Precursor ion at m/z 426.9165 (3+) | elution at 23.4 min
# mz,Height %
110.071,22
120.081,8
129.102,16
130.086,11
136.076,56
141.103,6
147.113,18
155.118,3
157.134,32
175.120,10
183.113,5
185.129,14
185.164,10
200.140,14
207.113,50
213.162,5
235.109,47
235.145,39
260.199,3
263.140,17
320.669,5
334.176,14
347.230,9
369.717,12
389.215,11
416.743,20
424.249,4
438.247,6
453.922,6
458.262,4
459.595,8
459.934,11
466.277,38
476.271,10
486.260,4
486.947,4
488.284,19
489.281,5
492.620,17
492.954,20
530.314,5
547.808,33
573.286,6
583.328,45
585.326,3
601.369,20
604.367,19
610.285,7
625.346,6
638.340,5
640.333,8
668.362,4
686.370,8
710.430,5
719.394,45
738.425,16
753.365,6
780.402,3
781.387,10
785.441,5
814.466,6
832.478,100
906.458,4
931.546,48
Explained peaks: 147.11 y1 +K | 260.20 y2 +L | 347.23 y3 +S | 476.27 y4 +E | 604.37 y5 +K | 719.39 y6 +D | 832.48 y7 +L | 416.74 y7^2 | 931.55 y8 +V | 466.28 y8^2 | 547.81 y9^2 +Y | 583.33 y10^2 +A | 185.13 b2 +IA | 129.10 y1-18 | 130.09 y1-17 | 458.26 y4-18 | 814.47 y7-18 | 157.13 a2 | 185.16 int. VL-28 | 207.11 int. AY-28 | 213.16 int. VL | 235.11 int. AY | 235.15 int. YV-28 | 263.14 int. YV | 334.18 int. AYV | 486.26 int. LDKE | 136.08 immonium Y
Interpretation: IAYVLDKESLK 99%
Chemical formula: C59H99N13O18
Explained intensity: 69%
Taxon: Cellulophaga lytica

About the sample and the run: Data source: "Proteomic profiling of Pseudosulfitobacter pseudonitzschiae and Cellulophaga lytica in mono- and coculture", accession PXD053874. Organisms in this study: Cellulophaga lytica and Pseudosulfitobacter pseudonitzschiae. Sample conditions: material: cells from agar colonies; medium: RMAR agar (1.2% agar). Proteins were cut into peptides with trypsin. How were the spectra acquired? On Orbitrap Exploris 480, using HCD.